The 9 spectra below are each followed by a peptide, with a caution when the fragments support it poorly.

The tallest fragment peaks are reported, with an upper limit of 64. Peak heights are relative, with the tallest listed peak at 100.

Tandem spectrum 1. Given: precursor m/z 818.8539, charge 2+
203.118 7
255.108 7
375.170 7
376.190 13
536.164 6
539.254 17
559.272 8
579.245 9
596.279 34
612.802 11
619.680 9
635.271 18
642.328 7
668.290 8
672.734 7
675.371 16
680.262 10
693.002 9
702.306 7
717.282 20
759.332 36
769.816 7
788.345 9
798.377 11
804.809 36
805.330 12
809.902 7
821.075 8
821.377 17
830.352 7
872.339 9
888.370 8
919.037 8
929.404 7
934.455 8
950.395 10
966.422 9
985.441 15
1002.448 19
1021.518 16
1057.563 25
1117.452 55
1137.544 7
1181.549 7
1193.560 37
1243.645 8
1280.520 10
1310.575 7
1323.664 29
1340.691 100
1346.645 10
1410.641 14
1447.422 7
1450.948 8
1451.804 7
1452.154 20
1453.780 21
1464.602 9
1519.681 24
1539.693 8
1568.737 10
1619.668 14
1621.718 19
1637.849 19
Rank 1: VAWYDNEYGYSNR
Confidence: near certain
Cleavages seen: 8 of 12 | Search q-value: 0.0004 | Precursor neutral mass: 1635.693 Da | Cleavage: one end was not made by the enzyme | Stretches of unproven order: V1-W3, S11-R13
Interpreted peaks:
mz,ion
376.190,y3
539.254,y4
579.245,y5-NH3
596.279,y5
635.271,b5
759.332,y6
888.370,y7
1117.452,y9
1280.520,y10

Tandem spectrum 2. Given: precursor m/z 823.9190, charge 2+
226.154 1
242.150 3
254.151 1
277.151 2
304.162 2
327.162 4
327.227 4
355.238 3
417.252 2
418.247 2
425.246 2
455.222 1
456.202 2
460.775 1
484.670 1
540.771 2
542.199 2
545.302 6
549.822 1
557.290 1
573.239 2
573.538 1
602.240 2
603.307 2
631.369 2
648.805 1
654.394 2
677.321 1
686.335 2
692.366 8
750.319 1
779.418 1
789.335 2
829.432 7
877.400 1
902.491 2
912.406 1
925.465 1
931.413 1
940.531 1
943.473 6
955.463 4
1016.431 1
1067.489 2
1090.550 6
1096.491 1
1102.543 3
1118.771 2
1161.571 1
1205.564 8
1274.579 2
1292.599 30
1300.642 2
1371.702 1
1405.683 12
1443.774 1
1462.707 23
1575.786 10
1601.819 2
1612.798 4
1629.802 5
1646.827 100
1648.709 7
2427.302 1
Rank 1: ALGISN(+0.98)FNHFQIER
Confidence: near certain
Cleavages seen: 12 of 13 | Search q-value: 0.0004 | Precursor neutral mass: 1645.823 Da | Stretches of unproven order: E13-R14
Interpreted peaks:
mz,ion
242.150,b3
304.162,y2
355.238,b4
417.252,y3
545.302,y4
557.290,b6
692.366,y5
829.432,y6
925.465,y7-H2O
943.473,y7
955.463,b9
1090.550,y8
1102.543,b10
1205.564,y9
1274.579,y10-H2O
1292.599,y10
1405.683,y11
1462.707,y12
1575.786,y13
1646.827,p

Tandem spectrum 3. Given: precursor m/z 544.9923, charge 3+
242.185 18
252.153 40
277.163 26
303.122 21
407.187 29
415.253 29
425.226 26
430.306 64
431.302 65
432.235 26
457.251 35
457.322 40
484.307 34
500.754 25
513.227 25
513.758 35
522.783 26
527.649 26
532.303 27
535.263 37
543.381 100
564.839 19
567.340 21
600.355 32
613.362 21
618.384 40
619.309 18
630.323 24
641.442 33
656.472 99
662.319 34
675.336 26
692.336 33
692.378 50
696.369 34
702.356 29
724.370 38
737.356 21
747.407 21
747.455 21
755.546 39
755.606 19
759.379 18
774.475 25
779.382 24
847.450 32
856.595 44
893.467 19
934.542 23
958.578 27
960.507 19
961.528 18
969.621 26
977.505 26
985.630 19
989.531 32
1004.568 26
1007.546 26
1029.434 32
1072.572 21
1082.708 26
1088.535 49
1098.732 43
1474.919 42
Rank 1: S(-18.01)ALSGHLETVILGLLK
Confidence: toss-up
Other candidates: SALS(-18.01)GHLETVILGLLK [toss-up]
Precursor neutral mass: 1631.955 Da
Interpreted peaks for the first candidate:
mz,ion
242.185,y2-H2O
430.306,y4
484.307,y9-H2O 2+
535.263,b6
543.381,y5
618.384,y11 2+
656.472,y6
755.546,y7
759.379,b8-H2O
856.595,y8
977.505,b10
985.630,y9
1072.572,b11-H2O
1098.732,y10
1474.919,y14-H2O

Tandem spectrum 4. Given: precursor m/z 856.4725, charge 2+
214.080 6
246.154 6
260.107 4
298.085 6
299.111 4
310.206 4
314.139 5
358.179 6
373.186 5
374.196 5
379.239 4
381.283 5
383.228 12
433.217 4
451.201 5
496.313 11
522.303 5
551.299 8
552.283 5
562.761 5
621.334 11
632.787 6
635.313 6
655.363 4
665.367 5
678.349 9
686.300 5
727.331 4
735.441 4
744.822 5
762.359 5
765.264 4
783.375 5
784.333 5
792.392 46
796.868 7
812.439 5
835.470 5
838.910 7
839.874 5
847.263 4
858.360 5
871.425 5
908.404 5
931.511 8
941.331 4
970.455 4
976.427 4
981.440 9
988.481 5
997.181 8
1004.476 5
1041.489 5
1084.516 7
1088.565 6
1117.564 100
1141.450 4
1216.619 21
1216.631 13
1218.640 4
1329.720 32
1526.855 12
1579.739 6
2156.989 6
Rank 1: HIADLAGNPDLVLPVPA
Confidence: very likely
Cleavages seen: 7 of 16 | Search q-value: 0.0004 | Precursor neutral mass: 1710.930 Da | Cleavage: one end was not made by the enzyme | Stretches of unproven order: H1-A6, P9-D10, P14-A17
Interpreted peaks:
mz,ion
383.228,y4
496.313,y5
621.334,b6
665.367,b13 2+
678.349,b7
792.392,b8
1004.476,b10
1117.564,b11
1216.631,b12
1329.720,b13

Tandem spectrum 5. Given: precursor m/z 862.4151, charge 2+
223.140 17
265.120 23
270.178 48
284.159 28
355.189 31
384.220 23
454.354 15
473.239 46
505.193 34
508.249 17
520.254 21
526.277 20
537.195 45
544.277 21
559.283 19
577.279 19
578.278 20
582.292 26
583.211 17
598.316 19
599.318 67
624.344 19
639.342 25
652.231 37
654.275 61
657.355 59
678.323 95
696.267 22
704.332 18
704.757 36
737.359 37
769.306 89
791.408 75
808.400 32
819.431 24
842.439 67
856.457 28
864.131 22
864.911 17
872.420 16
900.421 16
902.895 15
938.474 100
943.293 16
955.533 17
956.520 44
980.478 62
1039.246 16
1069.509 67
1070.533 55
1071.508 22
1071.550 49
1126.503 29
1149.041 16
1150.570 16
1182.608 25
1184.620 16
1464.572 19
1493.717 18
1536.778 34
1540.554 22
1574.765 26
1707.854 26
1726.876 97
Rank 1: VVAVNDPFIDPEYM(+15.99)V
Confidence: likely
Precursor neutral mass: 1722.816 Da
Interpreted peaks:
mz,ion
265.120,y2
270.178,b3
598.316,b6
654.275,y5
769.306,y6
842.439,b8
938.474,b9-NH3
955.533,b9
1070.533,b10
1126.503,y9
1150.570,b11-NH3

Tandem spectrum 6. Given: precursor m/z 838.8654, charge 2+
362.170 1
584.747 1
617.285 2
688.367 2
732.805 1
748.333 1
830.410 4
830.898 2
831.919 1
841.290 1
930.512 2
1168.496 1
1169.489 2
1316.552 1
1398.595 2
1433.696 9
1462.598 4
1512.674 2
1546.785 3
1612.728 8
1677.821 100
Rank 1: TIM(+15.99)FGPDKC(+57.02)GEDYK
Confidence: toss-up
Precursor neutral mass: 1675.716 Da
Interpreted peaks:
mz,ion
362.170,b3
584.747,y10 2+
1168.496,y10
1398.595,y12-CH4SO
1462.598,y12

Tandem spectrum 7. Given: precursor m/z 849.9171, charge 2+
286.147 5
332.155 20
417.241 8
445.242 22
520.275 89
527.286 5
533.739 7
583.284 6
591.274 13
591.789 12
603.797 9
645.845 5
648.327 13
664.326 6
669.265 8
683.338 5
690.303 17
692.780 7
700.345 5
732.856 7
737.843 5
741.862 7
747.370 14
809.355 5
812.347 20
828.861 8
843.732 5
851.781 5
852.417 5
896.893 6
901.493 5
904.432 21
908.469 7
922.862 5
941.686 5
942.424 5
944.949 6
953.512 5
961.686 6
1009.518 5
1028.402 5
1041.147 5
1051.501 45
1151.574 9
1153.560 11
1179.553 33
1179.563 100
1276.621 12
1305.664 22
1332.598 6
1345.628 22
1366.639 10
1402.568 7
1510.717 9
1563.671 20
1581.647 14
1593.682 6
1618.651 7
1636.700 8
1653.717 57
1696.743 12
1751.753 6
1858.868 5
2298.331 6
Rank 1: FRC(+57.02)PETLFQPSFIG
Confidence: very likely
Cleavages seen: 6 of 13 | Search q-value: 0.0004 | Precursor neutral mass: 1697.820 Da | Cleavage: one end was not made by the enzyme | Stretches of unproven order: F1-E5, T6-L7, S11-F12, I13-G14
Interpreted peaks:
mz,ion
445.242,internal PSFI
520.275,y5
648.327,y6
690.303,b5
904.432,b7
1009.518,y9
1051.501,b8
1179.563,b9
1276.621,b10
1345.628,b11-H2O
1510.717,b12

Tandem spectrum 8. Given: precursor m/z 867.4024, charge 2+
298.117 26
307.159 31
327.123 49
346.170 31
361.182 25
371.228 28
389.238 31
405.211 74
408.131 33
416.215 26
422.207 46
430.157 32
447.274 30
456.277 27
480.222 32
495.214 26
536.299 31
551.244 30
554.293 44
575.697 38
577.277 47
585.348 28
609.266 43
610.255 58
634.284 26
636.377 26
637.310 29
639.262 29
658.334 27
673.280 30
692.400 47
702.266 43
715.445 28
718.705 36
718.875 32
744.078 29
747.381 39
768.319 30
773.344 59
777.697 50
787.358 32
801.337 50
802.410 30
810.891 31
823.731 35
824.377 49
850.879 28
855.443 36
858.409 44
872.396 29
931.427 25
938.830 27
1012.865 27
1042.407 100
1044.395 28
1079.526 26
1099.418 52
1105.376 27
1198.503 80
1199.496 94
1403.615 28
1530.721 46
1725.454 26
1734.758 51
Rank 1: ANPDPNC(+57.02)C(+57.02)LGVFGLSL
Confidence: very likely
Cleavages seen: 6 of 15 | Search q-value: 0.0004 | Precursor neutral mass: 1732.790 Da | Cleavage: one end was not made by the enzyme | Stretches of unproven order: A1-P5, C7-L9, G13-L16
Interpreted peaks:
mz,ion
371.228,y4-H2O
389.238,y4
405.211,internal FGLS
495.214,b5
536.299,y5
609.266,b6
692.400,y7
702.266,internal PNC(+57.02)C(+57.02)LG
858.409,p-H2O 2+
1042.407,b9
1099.418,b10
1198.503,b11
1530.721,y14-H2O

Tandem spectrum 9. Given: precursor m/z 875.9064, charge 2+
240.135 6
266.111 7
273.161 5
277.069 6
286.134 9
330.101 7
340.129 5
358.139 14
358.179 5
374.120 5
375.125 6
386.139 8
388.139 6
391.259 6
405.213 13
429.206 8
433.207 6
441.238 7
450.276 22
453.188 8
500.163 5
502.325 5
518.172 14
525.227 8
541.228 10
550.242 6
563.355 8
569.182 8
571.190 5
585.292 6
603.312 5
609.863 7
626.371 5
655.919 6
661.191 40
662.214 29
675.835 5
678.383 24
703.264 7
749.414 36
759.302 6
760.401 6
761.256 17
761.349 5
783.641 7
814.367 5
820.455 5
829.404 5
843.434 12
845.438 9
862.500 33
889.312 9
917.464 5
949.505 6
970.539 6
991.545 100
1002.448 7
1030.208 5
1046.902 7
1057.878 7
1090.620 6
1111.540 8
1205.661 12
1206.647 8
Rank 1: C(+39.99)ELC(+57.02)DVELADLGFVK
Confidence: likely
Precursor neutral mass: 1749.798 Da
Interpreted peaks:
mz,ion
358.139,a3
386.139,b3
433.207,internal DLGF
450.276,y4
563.355,y5
661.191,b5
678.383,y6
749.414,y7
862.500,y8
889.312,b7
991.545,y9
1090.620,y10
1205.661,y11

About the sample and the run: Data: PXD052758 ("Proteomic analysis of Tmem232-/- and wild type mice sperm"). Taxonomy: Mus musculus. The peptides come from proteins digested with trypsin. Acquisition instrument: timsTOF Pro. Fragment m/z values are singly charged equivalents where a charge could be assigned, and as recorded otherwise.